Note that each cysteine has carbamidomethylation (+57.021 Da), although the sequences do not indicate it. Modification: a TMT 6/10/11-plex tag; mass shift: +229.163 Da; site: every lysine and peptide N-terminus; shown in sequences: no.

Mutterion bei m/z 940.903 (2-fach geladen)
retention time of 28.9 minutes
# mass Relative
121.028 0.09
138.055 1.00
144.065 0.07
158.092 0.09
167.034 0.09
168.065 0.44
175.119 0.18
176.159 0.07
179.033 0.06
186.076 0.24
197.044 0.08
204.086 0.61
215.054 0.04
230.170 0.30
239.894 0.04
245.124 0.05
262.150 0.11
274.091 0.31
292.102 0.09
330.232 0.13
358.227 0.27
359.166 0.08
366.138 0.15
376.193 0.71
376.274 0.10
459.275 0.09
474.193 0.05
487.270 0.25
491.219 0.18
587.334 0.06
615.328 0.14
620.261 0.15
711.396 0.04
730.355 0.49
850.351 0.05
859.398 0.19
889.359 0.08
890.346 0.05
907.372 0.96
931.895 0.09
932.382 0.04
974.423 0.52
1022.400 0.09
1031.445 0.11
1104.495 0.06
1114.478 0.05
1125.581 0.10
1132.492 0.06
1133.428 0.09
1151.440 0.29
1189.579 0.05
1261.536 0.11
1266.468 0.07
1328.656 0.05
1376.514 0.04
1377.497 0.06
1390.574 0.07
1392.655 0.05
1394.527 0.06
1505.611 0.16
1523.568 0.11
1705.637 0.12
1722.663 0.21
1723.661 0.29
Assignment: QEQDEDGTEEDNSR
Confidence: 99%
Could also be: -
Theoretical neutral mass: 1879.7871 Da
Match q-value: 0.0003
Species: Homo sapiens
Measured neutral mass: 1879.791 Da
Order not fixed by the main ion series: none
Fragment assignments:
y1-NH3	158.092
y1	175.119
whole tag	230.170
y2-NH3	245.124
y2	262.150
a1	330.232
b1	358.227
y3-NH3	359.166
y3	376.193
a2	459.275
y4-NH3	474.193
b2	487.270
y4	491.219
a3	587.334
b3	615.328
y5	620.261
b4	730.355
y7	850.351
b5	859.398
y8-H2O	889.359
y8-NH3	890.346
y8	907.372
prec-H2O^2	931.895
prec-NH3^2	932.382
b6	974.423
y9	1022.400
b7	1031.445
a8	1104.495
b8-H2O	1114.478
b8	1132.492
y10-H2O	1133.428
y10	1151.440
b9	1261.536
y11	1266.468
y12-H2O	1376.514
y12-NH3	1377.497
b10	1390.574
y12	1394.527
b11	1505.611
y13	1523.568

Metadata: Sample species: Homo sapiens. The study compares the proteome and phosphoproteome of the K562 chronic myeloid leukemia cell line with an imatinib-resistant derivative (ImR), cultured with or without imatinib, to find mediators of tyrosine kinase inhibitor resistance. Further TMT plexes compare ImR cells with LIN28A shRNA knockdown against scrambled control, and K562 cells overexpressing LIN28A against empty vector. Each run is a high-pH fraction of one multiplexed TMT-11plex pool, so conditions are mixed within each run. Recorded for this sample: material: cells; medium: IMDM with GlutaMAX and 10% fetal bovine serum; extract: pSer/pThr phosphopeptides (Ti4+-IMAC). Digestion: trypsin. Mass spectrometer Q Exactive Plus, fragmentation HCD.